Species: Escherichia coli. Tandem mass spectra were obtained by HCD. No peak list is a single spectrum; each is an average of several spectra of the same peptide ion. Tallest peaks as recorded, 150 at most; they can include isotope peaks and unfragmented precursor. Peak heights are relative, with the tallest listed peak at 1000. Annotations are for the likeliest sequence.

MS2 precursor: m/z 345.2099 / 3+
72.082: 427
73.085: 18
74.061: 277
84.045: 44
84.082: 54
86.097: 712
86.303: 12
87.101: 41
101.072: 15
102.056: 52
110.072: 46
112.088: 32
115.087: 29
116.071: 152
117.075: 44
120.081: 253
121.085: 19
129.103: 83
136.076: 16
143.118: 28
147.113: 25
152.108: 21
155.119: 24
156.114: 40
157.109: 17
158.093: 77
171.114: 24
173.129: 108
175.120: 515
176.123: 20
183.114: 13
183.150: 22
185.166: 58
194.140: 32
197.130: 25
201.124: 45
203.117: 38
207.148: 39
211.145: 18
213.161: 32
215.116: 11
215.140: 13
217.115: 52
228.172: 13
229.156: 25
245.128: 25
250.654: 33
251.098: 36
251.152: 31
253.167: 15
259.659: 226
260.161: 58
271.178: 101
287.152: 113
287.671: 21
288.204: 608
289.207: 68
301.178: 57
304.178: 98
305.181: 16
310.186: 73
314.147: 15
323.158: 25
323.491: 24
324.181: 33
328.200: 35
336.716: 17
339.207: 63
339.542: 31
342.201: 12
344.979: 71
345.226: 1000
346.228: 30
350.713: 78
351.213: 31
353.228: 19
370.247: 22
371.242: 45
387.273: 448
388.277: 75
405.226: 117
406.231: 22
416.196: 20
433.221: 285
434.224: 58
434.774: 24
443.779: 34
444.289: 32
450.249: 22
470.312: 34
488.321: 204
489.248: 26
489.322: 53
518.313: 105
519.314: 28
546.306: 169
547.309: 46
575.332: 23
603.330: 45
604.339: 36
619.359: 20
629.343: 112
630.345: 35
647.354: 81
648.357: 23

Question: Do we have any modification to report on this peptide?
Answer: No, none to report.

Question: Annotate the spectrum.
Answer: 175.120 is y1, 288.204 is y2, 387.273 is y3, 194.140 is y3(2+), 488.321 is y4, 443.779 is y7(2+), 304.178 is b2, 433.221 is b3, 217.115 is b3(2+), 546.306 is b4, 647.354 is b5, 324.181 is b5(2+), 157.109 is y1-18, 158.093 is y1-17, 271.178 is y2-17, 370.247 is y3-17, 470.312 is y4-18, 434.774 is y7-18(2+), 287.152 is b2-17, 416.196 is b3-17, 629.343 is b5-18, 405.226 is a3, 518.313 is a4, 619.359 is a5, 339.207 is parent-18(3+), 173.129 is internal TV-28, 183.114 is internal TV-18, 185.166 is internal VL-28, 197.130 is internal LT-18, 201.124 is internal TV, 213.161 is internal VL, 215.140 is internal LT, 72.082 is imm. V, 74.061 is imm. T, 84.045 is imm. E-18, 86.097 is imm. L/I, 102.056 is imm. E, 112.088 is imm. R-17, 120.081 is imm. F, 73.085 is imm. V iso1, 87.101 is imm. L/I iso1, 121.085 is imm. F iso1, 176.123 is y1 iso1, 289.207 is y2 iso1, 305.181 is b2 iso1, 339.542 is parent-18(3+) iso1, 388.277 is y3 iso1, 406.231 is a3 iso1, 434.224 is b3 iso1, 489.322 is y4 iso1, 519.314 is a4 iso1, 547.309 is b4 iso1, 630.345 is b5-18 iso1, 648.357 is b5 iso1

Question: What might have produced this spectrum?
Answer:
1. FRELTVLR: confident, 99%

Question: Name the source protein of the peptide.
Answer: NADPH-dependent ferric-chelate reductase (yqjH, Q46871), residues 17 to 24.

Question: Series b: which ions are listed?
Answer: b2, b3, b4 and b5.